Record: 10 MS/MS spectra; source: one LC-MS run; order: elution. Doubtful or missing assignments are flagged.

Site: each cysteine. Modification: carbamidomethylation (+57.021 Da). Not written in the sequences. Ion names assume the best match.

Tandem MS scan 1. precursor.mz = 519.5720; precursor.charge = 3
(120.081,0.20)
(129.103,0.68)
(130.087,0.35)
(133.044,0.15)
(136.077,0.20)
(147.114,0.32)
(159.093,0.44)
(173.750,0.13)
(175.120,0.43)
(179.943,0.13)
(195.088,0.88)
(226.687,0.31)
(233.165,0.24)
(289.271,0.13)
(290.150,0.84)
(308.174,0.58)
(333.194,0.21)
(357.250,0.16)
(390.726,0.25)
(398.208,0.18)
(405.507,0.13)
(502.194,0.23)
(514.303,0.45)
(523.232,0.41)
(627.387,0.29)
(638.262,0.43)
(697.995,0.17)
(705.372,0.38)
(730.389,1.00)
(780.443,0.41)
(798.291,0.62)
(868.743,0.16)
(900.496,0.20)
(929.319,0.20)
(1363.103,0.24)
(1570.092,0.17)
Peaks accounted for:
- 798.291: y6
- 514.303: b5
- 175.120: y1
- 638.262: y5
- 523.232: y4
- 627.387: b6
- 133.044: imm C(cam)
Ranking:
- KSGQLLMCDTCSR with an M+1 precursor, near certain
Source protein: PHD finger protein 21A (PHF21A, Q96BD5); Residues: 496-508

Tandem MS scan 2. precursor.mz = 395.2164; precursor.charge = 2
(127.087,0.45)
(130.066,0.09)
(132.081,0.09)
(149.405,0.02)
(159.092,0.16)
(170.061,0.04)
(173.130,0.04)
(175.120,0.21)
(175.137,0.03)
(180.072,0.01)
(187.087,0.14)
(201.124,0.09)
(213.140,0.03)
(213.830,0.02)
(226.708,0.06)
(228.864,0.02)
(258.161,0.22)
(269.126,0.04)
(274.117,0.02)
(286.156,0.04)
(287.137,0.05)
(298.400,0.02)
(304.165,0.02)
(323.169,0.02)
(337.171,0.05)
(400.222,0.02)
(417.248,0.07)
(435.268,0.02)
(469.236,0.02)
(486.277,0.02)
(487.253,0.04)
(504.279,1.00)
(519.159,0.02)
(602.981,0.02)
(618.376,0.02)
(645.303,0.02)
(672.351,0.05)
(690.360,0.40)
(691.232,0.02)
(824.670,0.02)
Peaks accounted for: no ion series assigned
Ranking: no confident match

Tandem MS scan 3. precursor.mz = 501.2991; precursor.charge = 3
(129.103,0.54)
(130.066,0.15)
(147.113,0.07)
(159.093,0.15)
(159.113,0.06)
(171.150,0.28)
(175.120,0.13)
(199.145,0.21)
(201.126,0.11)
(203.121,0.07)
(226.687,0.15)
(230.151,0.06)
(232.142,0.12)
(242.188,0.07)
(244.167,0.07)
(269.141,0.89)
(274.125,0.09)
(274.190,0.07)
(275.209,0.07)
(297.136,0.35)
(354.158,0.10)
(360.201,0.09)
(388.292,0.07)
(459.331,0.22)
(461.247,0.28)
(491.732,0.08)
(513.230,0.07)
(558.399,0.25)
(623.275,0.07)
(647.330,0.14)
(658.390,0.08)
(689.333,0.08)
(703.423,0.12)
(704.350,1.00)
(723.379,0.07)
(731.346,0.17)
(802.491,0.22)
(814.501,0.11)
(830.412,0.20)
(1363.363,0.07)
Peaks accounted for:
- 129.103: y1-H2O
- 558.399: y5
- 459.331: y4
- 830.412: b7
- 731.346: b6
- 274.125: b2
- 275.209: y2
- 147.113: y1
- 388.292: y3
Ranking:
- LCVKDDVIVALKK with an M+1 precursor, near certain
Source protein: tRNA wybutosine-synthesizing protein 3 homolog (TYW3, Q6IPR3); Residues: 79-91

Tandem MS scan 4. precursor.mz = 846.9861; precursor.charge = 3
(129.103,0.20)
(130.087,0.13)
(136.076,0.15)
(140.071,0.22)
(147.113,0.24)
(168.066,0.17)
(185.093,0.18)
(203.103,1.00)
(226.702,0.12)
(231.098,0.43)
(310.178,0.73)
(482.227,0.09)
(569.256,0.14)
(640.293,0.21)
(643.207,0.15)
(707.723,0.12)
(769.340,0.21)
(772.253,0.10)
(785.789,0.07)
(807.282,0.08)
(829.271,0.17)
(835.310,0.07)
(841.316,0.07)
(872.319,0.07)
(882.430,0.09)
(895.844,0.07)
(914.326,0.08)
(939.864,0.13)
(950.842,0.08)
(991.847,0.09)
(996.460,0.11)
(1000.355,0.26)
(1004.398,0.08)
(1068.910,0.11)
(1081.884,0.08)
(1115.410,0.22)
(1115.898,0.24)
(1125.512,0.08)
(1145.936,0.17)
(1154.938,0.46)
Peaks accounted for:
- 203.103: a2
- 310.178: y2
- 1154.938: y20 2+
- 231.098: b2
- 147.113: y1
- 769.340: y7
- 640.293: y6
- 129.103: y1-H2O
- 1145.936: y20-H2O 2+
- 136.076: imm Y
- 569.256: y5
- 939.864: y16 2+
- 130.087: y1-NH3
- 996.460: y9
- 1068.910: y18 2+
- 482.227: y4
- 882.430: y8
- 1125.512: y10
- 1004.398: y17 2+
- 895.844: y15-NH3 2+
- 841.316: parent-NH3 3+
Ranking:
- TEGDEEAEEEQEENLEASGDYK and a calcium ion in place of two protons (+37.947 Da), position not fixed by the fragments, very likely
Source protein: X-ray repair cross-complementing protein 6 (XRCC6, P12956); Residues: 10-31

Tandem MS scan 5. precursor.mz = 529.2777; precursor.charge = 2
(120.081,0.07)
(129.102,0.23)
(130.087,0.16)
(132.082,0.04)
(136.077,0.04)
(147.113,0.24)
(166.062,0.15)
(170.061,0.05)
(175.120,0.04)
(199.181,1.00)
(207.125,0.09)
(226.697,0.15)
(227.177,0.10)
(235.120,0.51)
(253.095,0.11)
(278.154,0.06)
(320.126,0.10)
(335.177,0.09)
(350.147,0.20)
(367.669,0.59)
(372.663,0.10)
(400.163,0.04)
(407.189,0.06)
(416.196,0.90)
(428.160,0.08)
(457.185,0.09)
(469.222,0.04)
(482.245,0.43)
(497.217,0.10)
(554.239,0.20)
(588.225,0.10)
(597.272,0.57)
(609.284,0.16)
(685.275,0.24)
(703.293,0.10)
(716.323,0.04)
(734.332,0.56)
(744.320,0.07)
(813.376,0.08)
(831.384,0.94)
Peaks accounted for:
- 199.181: a2
- 831.384: y7
- 416.196: y7 2+
- 367.669: y6 2+
- 597.272: y5
- 734.332: y6
- 235.120: int. PH
- 482.245: y4
- 685.275: int. PHDFGM
- 147.113: y1
- 129.102: y1-H2O
- 350.147: int. PHD
- 554.239: int. PHDFG
- 130.087: y1-NH3
- 253.095: int. HD
- 227.177: b2
- 320.126: int. DFG
- 497.217: int. PHDF
- 335.177: y3
- 207.125: int. PH-CO
- 457.185: int. HDFG
- 813.376: y7-H2O
- 120.081: imm F
- 407.189: y7-H2O 2+
- 278.154: y2
- 400.163: int. HDF
- 716.323: y6-H2O
Ranking:
- LIPHDFGMK, near certain
Source protein: Poly [ADP-ribose] polymerase 1 (PARP1, P09874); Residues: 739-747; Peptide ends: one end was not made by the enzyme

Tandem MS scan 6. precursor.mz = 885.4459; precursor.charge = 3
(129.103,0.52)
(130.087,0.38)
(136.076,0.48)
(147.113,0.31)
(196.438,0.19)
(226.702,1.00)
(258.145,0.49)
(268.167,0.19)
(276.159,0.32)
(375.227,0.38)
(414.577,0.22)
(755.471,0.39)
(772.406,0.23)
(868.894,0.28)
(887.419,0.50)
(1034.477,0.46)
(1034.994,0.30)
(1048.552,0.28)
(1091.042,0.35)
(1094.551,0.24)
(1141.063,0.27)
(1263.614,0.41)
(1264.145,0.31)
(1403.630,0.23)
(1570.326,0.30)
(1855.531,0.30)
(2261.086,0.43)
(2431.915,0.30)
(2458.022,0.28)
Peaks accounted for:
- 129.103: y1-H2O
- 887.419: b8
- 258.145: b2
- 136.076: imm Y
- 1034.477: b19 2+
- 1263.614: y23 2+
- 755.471: y7
- 130.087: y1-NH3
- 375.227: y3
- 276.159: y2
- 147.113: y1
- 868.894: b16 2+
Ranking:
- KEEENASVIDSAELQAYPALVVEK with a sodium ion in place of a proton (+21.982 Da) (unlocalised), toss-up

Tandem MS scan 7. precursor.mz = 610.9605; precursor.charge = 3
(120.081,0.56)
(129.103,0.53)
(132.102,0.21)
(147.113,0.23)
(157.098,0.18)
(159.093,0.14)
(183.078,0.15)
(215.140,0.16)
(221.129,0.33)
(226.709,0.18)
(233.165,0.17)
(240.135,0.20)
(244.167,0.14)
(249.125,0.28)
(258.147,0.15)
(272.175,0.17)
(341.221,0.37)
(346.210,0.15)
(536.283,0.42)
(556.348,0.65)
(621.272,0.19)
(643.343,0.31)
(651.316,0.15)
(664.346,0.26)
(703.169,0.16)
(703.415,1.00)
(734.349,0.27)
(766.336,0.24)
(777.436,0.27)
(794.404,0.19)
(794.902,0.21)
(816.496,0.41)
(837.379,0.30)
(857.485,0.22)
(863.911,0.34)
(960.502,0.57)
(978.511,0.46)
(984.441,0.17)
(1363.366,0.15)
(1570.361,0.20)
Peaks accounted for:
- 120.081: imm F
- 536.283: y4
- 837.379: y7
- 734.349: b6
- 766.336: y6
- 621.272: b5
- 984.441: y8
- 272.175: y2
- 651.316: y5
Ranking:
- NENQLIIFADDTYPR and a sodium ion in place of a proton (+21.982 Da), position not fixed by the fragments, very likely
Source protein: Splicing factor 3B subunit 3 (SF3B3, Q15393); Residues: 1017-1031

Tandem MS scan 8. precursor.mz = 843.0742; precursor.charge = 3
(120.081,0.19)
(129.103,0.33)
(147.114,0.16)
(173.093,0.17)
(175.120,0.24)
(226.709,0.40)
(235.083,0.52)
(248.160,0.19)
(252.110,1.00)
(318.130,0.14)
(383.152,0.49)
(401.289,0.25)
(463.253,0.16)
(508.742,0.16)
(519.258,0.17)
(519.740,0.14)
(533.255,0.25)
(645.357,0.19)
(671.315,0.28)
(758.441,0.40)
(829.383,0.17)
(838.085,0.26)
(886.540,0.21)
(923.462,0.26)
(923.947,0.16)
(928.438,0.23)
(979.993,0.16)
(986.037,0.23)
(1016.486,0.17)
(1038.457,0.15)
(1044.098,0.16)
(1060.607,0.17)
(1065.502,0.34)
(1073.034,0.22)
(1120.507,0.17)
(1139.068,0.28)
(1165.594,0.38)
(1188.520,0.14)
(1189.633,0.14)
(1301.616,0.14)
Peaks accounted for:
- 252.110: b2
- 235.083: b2-NH3
- 383.152: b3
- 129.103: y1-H2O
- 923.462: y8
- 928.438: b7
- 1073.034: y18 2+
- 120.081: imm F
- 248.160: y2
- 829.383: b6
- 519.258: y9 2+
- 147.114: y1
- 979.993: y17 2+
- 463.253: y4
- 318.130: int. MW
- 1301.616: y11
- 1188.520: y10
Ranking:
- NHMWIFVNALIENPTFDSQTK plus a sodium ion in place of a proton (+21.982 Da), site not determined, very likely
Source protein: DNA topoisomerase 2-alpha (TOP2A, P11388); Residues: 358-378

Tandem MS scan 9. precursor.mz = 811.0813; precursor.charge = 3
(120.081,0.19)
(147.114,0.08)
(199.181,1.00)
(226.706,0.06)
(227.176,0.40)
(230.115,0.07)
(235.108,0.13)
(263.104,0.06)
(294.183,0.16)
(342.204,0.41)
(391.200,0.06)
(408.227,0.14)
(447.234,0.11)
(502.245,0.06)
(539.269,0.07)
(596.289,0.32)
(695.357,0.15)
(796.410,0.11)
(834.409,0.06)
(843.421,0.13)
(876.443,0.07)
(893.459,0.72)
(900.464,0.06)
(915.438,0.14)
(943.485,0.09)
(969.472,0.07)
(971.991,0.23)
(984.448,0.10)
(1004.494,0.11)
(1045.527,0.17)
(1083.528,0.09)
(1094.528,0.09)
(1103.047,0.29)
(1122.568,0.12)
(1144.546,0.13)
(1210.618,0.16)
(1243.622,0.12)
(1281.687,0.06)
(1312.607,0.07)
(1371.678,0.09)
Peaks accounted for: no ion series assigned
Ranking: unidentified

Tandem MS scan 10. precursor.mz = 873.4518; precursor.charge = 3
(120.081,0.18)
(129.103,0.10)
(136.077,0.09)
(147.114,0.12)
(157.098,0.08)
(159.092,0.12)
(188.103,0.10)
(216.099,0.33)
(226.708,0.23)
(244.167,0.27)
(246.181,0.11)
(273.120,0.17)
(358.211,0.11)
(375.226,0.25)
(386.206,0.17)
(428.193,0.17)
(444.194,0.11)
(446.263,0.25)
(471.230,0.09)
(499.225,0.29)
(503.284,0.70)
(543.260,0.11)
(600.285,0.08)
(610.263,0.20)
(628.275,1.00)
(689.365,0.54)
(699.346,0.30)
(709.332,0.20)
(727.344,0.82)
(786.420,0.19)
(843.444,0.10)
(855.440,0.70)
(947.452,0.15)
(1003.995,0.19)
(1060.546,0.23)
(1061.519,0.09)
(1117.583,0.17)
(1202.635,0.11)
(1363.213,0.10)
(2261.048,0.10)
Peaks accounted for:
- 216.099: b2
- 244.167: y2
- 1060.546: y19 2+
- 1003.995: y18 2+
- 386.206: b4
- 273.120: b3
- 947.452: y17 2+
- 147.114: y1
- 358.211: y3
- 129.103: y1-H2O
- 188.103: a2
Ranking:
- NTGLLLLSEVALGQCNELLEANPK plus a sodium ion in place of a proton (+21.982 Da), site not determined, toss-up

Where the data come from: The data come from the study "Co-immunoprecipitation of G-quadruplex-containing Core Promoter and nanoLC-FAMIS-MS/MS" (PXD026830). This sample is of Homo sapiens origin. Recorded for this sample: strain: HEK293T; material: nuclear extract; extract: pull-down with biotinylated G4-containing core promoter DNA; treatment: vehicle (DMSO). The digestion used trypsin. Acquisition details: instrument Orbitrap Exploris 480, fragmentation HCD.